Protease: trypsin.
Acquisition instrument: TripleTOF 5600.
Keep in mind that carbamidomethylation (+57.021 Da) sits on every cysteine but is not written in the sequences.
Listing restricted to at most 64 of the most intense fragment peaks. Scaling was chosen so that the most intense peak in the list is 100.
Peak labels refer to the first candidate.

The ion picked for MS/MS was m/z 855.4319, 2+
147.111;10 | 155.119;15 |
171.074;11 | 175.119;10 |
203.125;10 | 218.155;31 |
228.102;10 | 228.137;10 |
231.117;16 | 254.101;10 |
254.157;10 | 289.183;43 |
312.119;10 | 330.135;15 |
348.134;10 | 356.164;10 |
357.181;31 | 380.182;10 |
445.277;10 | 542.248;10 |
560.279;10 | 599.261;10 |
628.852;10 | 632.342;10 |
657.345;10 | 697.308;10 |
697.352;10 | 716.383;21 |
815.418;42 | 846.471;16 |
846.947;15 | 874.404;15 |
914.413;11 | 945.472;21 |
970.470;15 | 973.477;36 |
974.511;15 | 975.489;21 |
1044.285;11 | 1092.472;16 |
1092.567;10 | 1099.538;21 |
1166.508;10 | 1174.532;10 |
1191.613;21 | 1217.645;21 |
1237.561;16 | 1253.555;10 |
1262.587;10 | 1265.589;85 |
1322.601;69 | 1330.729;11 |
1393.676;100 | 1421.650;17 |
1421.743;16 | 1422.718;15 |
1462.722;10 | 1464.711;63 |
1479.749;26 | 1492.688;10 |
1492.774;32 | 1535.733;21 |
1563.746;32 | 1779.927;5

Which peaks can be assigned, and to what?
1393.68 (a(12)), 1265.59 (b(10)), 1322.60 (b(11)), 1464.71 (a(13)), 289.18 (y(3)), 973.48 (b(8)), 1563.75 (b(14)), 1479.75 (y(13)), 716.38 (b(6)), 1421.65 (b(12)), 231.12 (b(2)), 1492.69 (b(13)), 147.11 (y(1)), 203.13 (a(2)), 228.14 (int. GVA), 445.28 (y(5)), 560.28 (b(5)), 632.34 (y(11)^2), 1462.72 (y(13)-NH3)

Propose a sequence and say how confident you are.
VMSEIREQYEGVAAK
Assignment confidence: secure
Alternative assignments: none

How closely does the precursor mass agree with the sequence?
Theory gives m/z 855.4300; the error is then +2.2 ppm.